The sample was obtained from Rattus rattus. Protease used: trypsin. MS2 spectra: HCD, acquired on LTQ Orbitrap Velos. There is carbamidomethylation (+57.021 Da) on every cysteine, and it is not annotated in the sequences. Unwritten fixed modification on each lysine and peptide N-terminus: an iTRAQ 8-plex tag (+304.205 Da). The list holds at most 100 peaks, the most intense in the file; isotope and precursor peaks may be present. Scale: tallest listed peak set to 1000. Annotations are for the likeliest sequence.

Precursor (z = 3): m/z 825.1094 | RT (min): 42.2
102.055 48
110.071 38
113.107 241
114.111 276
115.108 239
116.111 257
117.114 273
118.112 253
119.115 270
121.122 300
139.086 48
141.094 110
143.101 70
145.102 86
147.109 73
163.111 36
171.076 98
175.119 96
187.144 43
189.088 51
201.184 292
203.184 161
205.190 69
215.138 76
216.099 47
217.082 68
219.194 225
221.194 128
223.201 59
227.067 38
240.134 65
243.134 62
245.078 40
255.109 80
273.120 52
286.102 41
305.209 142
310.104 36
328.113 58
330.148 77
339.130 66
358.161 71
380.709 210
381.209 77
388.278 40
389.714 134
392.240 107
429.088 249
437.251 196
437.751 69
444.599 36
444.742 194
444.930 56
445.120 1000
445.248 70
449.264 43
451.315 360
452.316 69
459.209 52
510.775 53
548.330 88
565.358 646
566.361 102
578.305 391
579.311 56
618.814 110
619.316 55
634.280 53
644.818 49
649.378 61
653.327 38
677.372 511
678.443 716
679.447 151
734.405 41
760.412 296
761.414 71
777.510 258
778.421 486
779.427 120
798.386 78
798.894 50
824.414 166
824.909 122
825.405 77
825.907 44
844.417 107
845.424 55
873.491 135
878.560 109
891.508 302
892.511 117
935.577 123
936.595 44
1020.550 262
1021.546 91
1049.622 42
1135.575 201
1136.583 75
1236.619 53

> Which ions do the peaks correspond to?
102.06 immonium E; 113.11 reporter; 114.11 reporter; 115.11 reporter; 116.11 reporter; 117.11 reporter; 118.11 reporter; 119.12 reporter; 121.12 reporter; 171.08 internal TS-H2O; 187.14 internal TL-CO; 189.09 internal TS; 215.14 internal TL; 216.10 internal TN; 217.08 internal DT; 227.07 internal ED-H2O; 243.13 internal LE; 245.08 internal ED; 255.11 internal TNG-H2O; 273.12 internal TNG; 305.21 cleaved tag; 358.16 internal LED; 392.24 b1; 449.26 b2; 451.32 y1; 452.32 y1 isotope; 459.21 internal TLED; 548.33 y2-NH3; 565.36 y2; 566.36 y2 isotope; 578.31 b3; 579.31 b3 isotope; 649.38 a4; 677.37 b4; 678.44 y3; 679.45 y3 isotope; 760.41 b5-H2O; 761.41 b5-H2O isotope; 777.51 y4; 778.42 b5; 779.43 b5 isotope; 873.49 b6-H2O; 878.56 y5; 891.51 b6; 892.51 b6 isotope; 935.58 y6; 936.60 y6 isotope; 1020.55 b7; 1021.55 b7 isotope; 1049.62 y7; 1135.58 b8; 1136.58 b8 isotope; 1236.62 b9

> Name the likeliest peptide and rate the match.
SGEVTLEDTSTNGTVINK (very strong)

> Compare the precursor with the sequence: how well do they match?
m/z calculated: 825.1129. Resulting error: -4.2 ppm.

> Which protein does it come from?
E3 ubiquitin-protein ligase CHFR (Chfr, A0A8J8XDG1, Rattus norvegicus), residues 69 to 86.

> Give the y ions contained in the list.
y1, y2, y3, y4, y5, y6 and y7.

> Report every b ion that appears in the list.
b1, b2, b3, b4, b5, b6, b7, b8 and b9.